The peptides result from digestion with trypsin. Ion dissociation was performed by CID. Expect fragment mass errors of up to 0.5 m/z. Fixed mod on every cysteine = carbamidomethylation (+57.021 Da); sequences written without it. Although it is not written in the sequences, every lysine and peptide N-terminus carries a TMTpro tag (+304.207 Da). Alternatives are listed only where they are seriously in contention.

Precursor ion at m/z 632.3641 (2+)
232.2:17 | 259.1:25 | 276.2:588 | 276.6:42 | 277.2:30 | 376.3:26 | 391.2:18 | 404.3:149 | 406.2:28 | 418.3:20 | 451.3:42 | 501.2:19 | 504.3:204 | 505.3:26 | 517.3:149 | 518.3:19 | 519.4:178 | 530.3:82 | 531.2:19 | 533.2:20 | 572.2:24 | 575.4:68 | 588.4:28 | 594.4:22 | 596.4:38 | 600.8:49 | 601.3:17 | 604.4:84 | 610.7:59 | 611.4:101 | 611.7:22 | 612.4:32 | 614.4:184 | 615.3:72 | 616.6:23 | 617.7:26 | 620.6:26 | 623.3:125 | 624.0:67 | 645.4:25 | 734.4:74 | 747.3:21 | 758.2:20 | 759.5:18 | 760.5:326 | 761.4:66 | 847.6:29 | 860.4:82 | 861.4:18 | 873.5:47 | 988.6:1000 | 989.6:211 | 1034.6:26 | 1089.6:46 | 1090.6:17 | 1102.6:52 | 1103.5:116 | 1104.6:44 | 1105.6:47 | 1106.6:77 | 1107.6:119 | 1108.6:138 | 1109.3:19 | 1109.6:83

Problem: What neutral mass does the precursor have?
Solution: (m/z − 1.00728) × 2 = 1262.714 Da.

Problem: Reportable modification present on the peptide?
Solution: No modifications to list.

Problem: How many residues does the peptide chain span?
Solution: Peptide length = 8 residues.

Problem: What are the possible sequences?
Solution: VLQDLDTR 99%

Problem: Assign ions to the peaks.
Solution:
259.1 → y2-NH3
276.2 → y2
376.3 → a1
391.2 → y3
404.3 → b1
504.3 → y4
505.3 → y4 isotope
517.3 → b2
518.3 → b2 isotope
601.3 → y5-H2O
623.3 → parent-H2O²⁺
645.4 → b3
747.3 → y6
760.5 → b4
761.4 → b4 isotope
860.4 → y7
861.4 → y7 isotope
873.5 → b5
988.6 → b6
989.6 → b6 isotope
1089.6 → b7
1090.6 → b7 isotope

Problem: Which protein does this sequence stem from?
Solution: Ankyrin repeat and LEM domain-containing protein 1 (ANKLE1, Q8NAG6), residues 127 to 134.

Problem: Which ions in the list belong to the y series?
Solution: y2, y3, y4, y6 and y7.